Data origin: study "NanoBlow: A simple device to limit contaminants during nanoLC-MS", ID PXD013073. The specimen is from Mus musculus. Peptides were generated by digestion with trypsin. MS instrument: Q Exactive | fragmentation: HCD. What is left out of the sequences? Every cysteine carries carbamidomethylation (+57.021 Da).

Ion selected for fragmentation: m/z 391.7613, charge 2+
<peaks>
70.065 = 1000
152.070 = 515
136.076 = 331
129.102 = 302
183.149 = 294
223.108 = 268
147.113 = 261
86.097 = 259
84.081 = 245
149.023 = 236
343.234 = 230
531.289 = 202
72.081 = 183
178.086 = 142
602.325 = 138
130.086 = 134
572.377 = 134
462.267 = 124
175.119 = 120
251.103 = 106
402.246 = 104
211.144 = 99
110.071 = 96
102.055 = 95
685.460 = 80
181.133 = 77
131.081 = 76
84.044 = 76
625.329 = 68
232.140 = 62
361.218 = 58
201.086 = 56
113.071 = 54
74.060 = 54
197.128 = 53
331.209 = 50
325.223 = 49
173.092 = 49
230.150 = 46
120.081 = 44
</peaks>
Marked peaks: 147.113: y1+ +K; 343.234: y3+ +PV; 572.377: y5+ +TK; 685.460: y6+ +L; 211.144: b2+ +PL; 129.102: y1-H2O+; 130.086: y1-NH3+; 325.223: y3-H2O+; 183.149: a2+; 197.128: PV internal; 230.150: TK internal; 70.065: immonium P; 72.081: immonium V; 74.060: immonium T; 84.081: immonium K-NH3; 86.097: immonium L/I
Putative peptide: PLTKPVK
Estimated probability: 0.95
PTMs: none
Share of listed intensity explained: 52%
Cleavages seen: 4 of 6
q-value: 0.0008
Organism: Mus musculus
Precursor neutral mass: 781.508 Da
Specificity: one end was not made by the enzyme
Order not shown by the fragments: T3-K4, P5-V6